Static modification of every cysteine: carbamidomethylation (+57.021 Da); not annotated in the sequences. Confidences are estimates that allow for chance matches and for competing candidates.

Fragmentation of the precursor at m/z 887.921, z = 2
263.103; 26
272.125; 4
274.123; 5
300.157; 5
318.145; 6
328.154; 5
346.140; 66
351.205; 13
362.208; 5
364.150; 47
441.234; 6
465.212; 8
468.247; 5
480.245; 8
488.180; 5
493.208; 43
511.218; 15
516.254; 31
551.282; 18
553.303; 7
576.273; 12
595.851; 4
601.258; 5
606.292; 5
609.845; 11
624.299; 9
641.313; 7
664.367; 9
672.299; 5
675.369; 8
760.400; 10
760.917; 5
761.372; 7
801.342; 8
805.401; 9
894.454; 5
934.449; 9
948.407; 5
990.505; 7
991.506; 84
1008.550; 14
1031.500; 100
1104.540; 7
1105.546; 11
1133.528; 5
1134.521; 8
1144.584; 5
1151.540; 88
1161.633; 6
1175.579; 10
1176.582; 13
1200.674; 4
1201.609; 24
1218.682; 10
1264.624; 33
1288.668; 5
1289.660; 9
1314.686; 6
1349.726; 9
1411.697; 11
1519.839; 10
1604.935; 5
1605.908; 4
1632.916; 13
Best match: DFTFICPTEIAEFGK (confidence 99%)
Modifications: only the fixed ones
Calculated mass: 1773.8284 Da
Intensity explained: 55%
Explained peaks:
263.103; 26 (b2)
272.125; 4 (unknown)
274.123; 5 (int. IC)
300.157; 5 (unknown)
318.145; 6 (unknown)
328.154; 5 (unknown)
346.140; 66 (b3-H2O)
351.205; 13 (y3)
362.208; 5 (int. TFI)
364.150; 47 (b3)
441.234; 6 (int. PTEI)
465.212; 8 (unknown)
468.247; 5 (unknown)
480.245; 8 (y4)
488.180; 5 (int. CPTE)
493.208; 43 (b4-H2O)
511.218; 15 (b4)
516.254; 31 (unknown)
551.282; 18 (y5)
553.303; 7 (unknown)
576.273; 12 (y10++)
595.851; 4 (unknown)
601.258; 5 (unknown)
606.292; 5 (b5-H2O)
609.845; 11 (unknown)
624.299; 9 (b5)
641.313; 7 (int. PTEIAE)
664.367; 9 (y6)
672.299; 5 (unknown)
675.369; 8 (unknown)
760.400; 10 (unknown)
760.917; 5 (unknown)
761.372; 7 (unknown)
801.342; 8 (unknown)
805.401; 9 (unknown)
894.454; 5 (y8)
934.449; 9 (unknown)
948.407; 5 (unknown)
990.505; 7 (unknown)
991.506; 84 (y9)
1008.550; 14 (unknown)
1031.500; 100 (unknown)
1104.540; 7 (unknown)
1105.546; 11 (unknown)
1133.528; 5 (y10-H2O)
1134.521; 8 (y10-NH3)
1144.584; 5 (unknown)
1151.540; 88 (y10)
1161.633; 6 (unknown)
1175.579; 10 (unknown)
1176.582; 13 (unknown)
1200.674; 4 (unknown)
1201.609; 24 (unknown)
1218.682; 10 (unknown)
1264.624; 33 (y11)
1288.668; 5 (unknown)
1289.660; 9 (unknown)
1314.686; 6 (unknown)
1349.726; 9 (unknown)
1411.697; 11 (y12)
1519.839; 10 (unknown)
1604.935; 5 (unknown)
1605.908; 4 (unknown)
1632.916; 13 (unknown)
Probable second peptide in the scan: EAAAGLERPLPLMLGLPEETELSAR, charge 3, m/z 888.47; its peaks: b3 272.125, y7 805.401, y8 934.449, b10 1008.550, y9 1031.500, y10 1144.584, y11 1201.609, b12 1218.682, y12 1314.686, b13 1349.726, b15 1519.839, b16 1632.916

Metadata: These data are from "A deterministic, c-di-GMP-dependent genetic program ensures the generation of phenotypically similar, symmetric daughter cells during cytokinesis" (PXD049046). The material is from Myxococcus xanthus. Sample conditions: material: cells; treatment: biotin 100 µM and cephalexin 35 µg/ml; time: 4 h; medium: 1% CTT liquid medium; extract: streptavidin enrichment of biotinylated proteins, on-bead tryptic digest. The digestion used trypsin. Tandem mass spectra were obtained on Orbitrap Exploris 480 by means of HCD fragmentation.